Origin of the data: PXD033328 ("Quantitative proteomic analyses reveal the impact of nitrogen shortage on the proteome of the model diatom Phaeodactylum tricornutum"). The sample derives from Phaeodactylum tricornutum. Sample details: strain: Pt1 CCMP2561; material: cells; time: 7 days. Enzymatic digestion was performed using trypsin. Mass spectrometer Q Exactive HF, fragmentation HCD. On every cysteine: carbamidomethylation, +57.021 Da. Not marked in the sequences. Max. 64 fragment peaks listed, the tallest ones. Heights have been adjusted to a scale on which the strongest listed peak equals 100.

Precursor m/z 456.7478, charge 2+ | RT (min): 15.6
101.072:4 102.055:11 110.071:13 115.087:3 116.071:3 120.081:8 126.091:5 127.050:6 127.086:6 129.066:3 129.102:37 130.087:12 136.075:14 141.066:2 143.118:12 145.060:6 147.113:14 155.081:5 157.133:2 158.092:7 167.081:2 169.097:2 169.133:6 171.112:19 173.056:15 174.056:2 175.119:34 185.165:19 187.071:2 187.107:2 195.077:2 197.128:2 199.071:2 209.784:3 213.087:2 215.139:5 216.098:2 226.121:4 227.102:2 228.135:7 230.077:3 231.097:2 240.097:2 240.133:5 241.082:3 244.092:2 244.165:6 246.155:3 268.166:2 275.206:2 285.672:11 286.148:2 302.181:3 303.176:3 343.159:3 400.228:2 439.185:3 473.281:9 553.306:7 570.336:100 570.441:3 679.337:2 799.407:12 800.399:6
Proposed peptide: LGGDPGIQR
Certainty: confident, 99%
Chemical formula: C38H65N13O13
Theoretical neutral mass: 911.4825 Da
Intensity explained: 53%
Backbone bonds with an ion: 7 of 8
Taxon: Phaeodactylum tricornutum
Measured neutral mass: 911.481 Da
Order not shown by the fragments: G6-I7
Fragment annotation: y5 = 570.336; y1 = 175.119; b2 = 171.112; GD internal = 173.056; y8 = 799.407; a2 = 143.118; y5^2 = 285.672; y4 = 473.281; y1-17 = 158.092; y5-17 = 553.306; b3 = 228.135; GD-28 internal = 145.060; PG-28 internal = 127.086; PG internal = 155.081; Q immonium = 101.072; y2 = 303.176; GGD internal = 230.077; b4 = 343.159; PGI internal = 268.166; y2-17 = 286.148; DP internal = 213.087